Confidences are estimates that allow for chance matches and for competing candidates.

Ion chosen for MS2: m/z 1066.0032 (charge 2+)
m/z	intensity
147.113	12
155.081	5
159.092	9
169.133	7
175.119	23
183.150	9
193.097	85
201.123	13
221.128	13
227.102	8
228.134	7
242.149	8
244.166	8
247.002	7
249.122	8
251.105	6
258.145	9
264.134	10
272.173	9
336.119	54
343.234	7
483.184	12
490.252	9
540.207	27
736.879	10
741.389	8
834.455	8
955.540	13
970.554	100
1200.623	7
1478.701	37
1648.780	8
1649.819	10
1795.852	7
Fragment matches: {"175.119": "y1", "193.097": "a1", "227.102": "int(PE)", "336.119": "b2", "483.184": "b3", "540.207": "b4", "970.554": "y8", "1200.623": "y10", "1478.701": "y12", "1648.780": "y14", "1795.852": "y15"}
Putative IDs:
1) (+57.02)-YDFGIYDDDPEIITLER | about even, 40%
2) something else | about even, 60%
Neutral mass: 2129.992 Da

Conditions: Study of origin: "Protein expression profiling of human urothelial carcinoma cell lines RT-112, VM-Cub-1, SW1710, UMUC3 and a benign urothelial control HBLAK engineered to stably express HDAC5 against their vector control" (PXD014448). The sample was sourced from Homo sapiens. Conditions of this sample: strain: HBLAK; material: cultured cells; genotype: empty vector control; health: benign urothelial; medium: CnT-Prime epithelial culture medium. Cleavage enzyme: trypsin. Mass spectrometer Q Exactive, fragmentation HCD.